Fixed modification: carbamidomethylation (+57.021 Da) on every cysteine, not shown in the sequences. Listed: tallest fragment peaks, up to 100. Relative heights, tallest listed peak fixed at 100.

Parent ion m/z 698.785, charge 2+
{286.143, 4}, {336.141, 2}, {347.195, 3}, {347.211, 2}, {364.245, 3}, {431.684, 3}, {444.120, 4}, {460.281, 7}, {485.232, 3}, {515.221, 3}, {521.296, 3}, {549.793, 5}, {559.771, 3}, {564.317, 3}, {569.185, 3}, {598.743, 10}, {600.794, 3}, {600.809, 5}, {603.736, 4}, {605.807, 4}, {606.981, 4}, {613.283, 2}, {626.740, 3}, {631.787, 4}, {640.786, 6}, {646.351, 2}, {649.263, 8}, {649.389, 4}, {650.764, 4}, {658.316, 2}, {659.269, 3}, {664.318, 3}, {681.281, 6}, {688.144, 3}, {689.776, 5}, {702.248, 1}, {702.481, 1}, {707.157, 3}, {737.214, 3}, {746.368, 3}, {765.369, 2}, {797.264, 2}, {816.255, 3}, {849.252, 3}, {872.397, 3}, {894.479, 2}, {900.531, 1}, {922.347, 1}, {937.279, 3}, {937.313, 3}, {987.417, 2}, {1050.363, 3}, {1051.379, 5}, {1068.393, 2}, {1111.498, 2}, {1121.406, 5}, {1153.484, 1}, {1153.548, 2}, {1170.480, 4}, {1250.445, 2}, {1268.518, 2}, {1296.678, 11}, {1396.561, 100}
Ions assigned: 347.195 [y3 +AEK], 460.281 [y4 +L], 598.743 [y8^2], 444.120 [b3 +AEY[Phospho]], 937.279 [b6 +Y[Phospho]HL], 1050.363 [b7 +L], 1121.406 [b8 +A], 1250.445 [b9 +E], 689.776 [p-H2O^2], 1396.561 [p]
What it could be:
1. AEY[Phospho]Y[Phospho]HLLAEK	90%
Modifications: phosphorylation on Y3 and phosphorylation on Y4
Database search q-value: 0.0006
Precursor neutral mass: 1395.555 Da

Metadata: Species of origin: Homo sapiens. Proteins were proteolysed with trypsin.